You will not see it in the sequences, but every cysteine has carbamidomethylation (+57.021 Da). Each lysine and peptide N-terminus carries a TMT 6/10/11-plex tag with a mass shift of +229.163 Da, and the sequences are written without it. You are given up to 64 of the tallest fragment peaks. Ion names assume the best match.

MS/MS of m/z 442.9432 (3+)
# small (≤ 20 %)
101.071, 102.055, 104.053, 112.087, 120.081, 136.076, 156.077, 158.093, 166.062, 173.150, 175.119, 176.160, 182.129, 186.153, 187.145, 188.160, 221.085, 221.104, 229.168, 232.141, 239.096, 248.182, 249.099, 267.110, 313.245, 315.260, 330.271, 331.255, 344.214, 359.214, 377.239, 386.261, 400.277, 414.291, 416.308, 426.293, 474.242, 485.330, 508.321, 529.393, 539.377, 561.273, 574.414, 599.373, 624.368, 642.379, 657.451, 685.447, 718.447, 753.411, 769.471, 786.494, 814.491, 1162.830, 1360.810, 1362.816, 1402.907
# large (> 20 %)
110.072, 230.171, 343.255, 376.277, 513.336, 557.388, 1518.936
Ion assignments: 376.277 is y1+, 513.336 is y2+, 642.379 is y3+, 343.255 is b1+, 557.388 is b3+, 685.447 is b4+, 814.491 is b5+, 624.368 is y3-H2O+, 753.411 is y4-NH3+, 426.293 is b2-H2O+, 539.377 is b3-H2O+, 315.260 is a1+, 416.308 is a2+, 529.393 is a3+, 657.451 is a4+, 786.494 is a5+, 249.099 is int. EH-H2O, 267.110 is int. EH, 101.071 is imm. Q, 102.055 is imm. E, 110.072 is imm. H, 230.171 is tag ion
Sequences that fit: {"LTLQEHK": 0.95}
Precursor error: +0.4 ppm; Protein match: Mitochondrial ubiquitin ligase activator of NFKB 1 (MUL1, Q969V5); Position in protein: 94-100; Organism: Homo sapiens; Neutral mass: 1325.808 Da; Order not fixed by the main ion series: T2-L3

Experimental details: Species sampled: Homo sapiens. Conditions of this sample: strain: iPSC line with NKX2-1 GFP and SFTPC tdTomato reporters; material: iPSC-derived alveolar epithelial type 2 cells; genotype: doxycycline-inducible KRAS G12D in AAVS1; extract: whole proteome; tmt mix: doxycycline vs vehicle. The proteins underwent trypsin digestion. Data were collected on Q Exactive HF-X. Fragment peaks have been charge-reduced to 1+ wherever their charge could be determined.